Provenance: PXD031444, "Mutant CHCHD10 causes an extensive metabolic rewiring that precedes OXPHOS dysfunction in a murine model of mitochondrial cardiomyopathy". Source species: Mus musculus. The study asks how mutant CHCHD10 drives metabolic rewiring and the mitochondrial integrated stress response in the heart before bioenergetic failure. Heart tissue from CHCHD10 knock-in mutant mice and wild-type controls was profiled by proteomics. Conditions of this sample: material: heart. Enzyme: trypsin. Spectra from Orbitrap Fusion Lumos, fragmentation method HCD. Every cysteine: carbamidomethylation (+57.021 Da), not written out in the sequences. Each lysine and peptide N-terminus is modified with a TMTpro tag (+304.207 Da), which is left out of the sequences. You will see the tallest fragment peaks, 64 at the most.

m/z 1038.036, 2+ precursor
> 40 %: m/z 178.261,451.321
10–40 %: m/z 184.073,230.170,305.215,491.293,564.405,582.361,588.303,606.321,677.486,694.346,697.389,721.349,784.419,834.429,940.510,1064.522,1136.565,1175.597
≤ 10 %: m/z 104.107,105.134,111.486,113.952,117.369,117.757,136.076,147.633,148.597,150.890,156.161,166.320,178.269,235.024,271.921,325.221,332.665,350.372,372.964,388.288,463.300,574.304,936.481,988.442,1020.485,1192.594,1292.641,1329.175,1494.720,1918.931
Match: WDDLTEAGVSDMK, probability 99%
PTMs: only the fixed ones
Theoretical neutral mass: 2074.0538 Da
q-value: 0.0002
Source protein: Podocalyxin (Podxl, Q9R0M4)
Location: 377-389
Precursor neutral mass: 2074.057 Da
Stretches of unproven order: T5-E6, G8-V9
Interpreted peaks:
* 305.215 = tag ion
* 451.321 = y1
* 463.300 = a1
* 491.293 = b1
* 582.361 = y2
* 606.321 = b2
* 697.389 = y3
* 721.349 = b3
* 784.419 = y4
* 834.429 = b4
* 940.510 = y6
* 1064.522 = b6